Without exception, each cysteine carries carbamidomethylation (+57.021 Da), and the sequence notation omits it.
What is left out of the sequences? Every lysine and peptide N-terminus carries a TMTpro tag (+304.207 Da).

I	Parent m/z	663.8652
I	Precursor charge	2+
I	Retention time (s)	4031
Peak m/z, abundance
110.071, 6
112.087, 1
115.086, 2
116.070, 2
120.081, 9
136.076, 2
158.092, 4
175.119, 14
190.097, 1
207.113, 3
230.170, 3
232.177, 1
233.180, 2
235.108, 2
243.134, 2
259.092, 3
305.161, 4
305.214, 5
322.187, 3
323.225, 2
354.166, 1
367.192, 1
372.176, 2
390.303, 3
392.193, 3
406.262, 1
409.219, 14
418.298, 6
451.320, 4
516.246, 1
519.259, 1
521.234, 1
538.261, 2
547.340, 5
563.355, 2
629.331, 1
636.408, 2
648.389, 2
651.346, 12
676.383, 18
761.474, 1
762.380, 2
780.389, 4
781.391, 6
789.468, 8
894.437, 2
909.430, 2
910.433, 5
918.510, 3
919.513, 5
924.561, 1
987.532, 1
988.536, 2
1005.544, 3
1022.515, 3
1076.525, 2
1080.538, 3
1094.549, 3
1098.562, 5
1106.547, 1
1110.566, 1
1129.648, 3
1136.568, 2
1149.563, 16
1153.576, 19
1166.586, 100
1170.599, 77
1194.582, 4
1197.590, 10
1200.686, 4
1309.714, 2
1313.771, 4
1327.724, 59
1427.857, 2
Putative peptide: LEEIESFR - near certain
Modified residues: only the fixed ones | Formula: C53[13C]7H96N12[15N]2O19 | Calculated monoisotopic mass: 1325.7152 Da | Mass error: +0.5 ppm | Explained intensity: 26%
Peak assignments: 112.087 = immonium R-NH3, 120.081 = immonium F, 158.092 = y1-NH3, 175.119 = y1, 305.161 = y2-NH3, 305.214 = intact tag, 322.187 = y2, 354.166 = internal EEI-H2O, 372.176 = internal EEI, 390.303 = a1, 392.193 = y3-NH3, 409.219 = y3, 418.298 = b1, 521.234 = y4-NH3, 538.261 = y4, 547.340 = b2, 648.389 = a3, 651.346 = y5, 676.383 = b3, 761.474 = a4, 762.380 = y6-H2O, 780.389 = y6, 789.468 = b4, 909.430 = y7, 918.510 = b5, 987.532 = b6-H2O, 1005.544 = b6

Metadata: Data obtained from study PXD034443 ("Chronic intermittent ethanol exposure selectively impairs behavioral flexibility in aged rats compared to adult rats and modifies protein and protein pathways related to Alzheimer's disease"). The sample was obtained from Rattus norvegicus. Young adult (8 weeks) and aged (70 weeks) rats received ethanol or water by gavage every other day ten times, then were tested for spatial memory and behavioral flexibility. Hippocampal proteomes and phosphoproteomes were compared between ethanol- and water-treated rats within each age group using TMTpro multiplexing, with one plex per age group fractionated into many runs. Recorded for this sample: material: hippocampus; time: aged (70 weeks old at start); tmt mix: ethanol gavage and water gavage rats; fraction: 17. The peptides come from proteins digested with trypsin. Source instrument: Q Exactive HF.